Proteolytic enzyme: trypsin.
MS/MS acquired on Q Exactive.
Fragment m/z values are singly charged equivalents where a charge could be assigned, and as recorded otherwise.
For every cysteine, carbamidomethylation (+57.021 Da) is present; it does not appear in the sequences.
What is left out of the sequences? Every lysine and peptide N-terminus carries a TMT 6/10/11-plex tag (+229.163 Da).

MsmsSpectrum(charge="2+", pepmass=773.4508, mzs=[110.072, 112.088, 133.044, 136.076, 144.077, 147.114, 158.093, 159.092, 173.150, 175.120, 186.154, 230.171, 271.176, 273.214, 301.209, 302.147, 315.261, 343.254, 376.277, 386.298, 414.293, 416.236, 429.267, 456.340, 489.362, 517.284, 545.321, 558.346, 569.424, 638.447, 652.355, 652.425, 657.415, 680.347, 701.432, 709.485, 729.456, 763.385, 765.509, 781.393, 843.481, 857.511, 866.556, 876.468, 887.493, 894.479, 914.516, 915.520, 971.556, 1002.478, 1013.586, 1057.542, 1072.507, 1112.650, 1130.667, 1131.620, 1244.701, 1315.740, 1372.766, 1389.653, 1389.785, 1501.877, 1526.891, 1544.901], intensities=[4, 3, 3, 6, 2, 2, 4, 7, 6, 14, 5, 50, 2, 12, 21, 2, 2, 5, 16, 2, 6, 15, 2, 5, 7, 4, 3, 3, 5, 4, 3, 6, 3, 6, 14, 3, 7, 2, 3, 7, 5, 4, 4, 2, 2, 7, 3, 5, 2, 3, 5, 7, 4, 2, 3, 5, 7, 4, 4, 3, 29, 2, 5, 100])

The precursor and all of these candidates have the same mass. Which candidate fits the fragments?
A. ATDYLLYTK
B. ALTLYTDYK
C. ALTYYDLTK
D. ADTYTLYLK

ADTYTLYLK, choice D. b and y ions matched to peaks: 5 for A, 3 for B, 3 for C and 13 for D.

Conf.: 99%
Annotation:
230.171  cleaved tag
301.209  b1
376.277  y1
416.236  b2
273.214  a1
781.393  b5
894.479  b6
489.362  y2
1057.542  b7
652.425  y3
136.076  imm(Y)
680.347  b4
517.284  b3
866.556  y5
765.509  y4
652.355  a4
1130.667  y7
1112.650  y7-H2O
763.385  b5-H2O
876.468  b6-H2O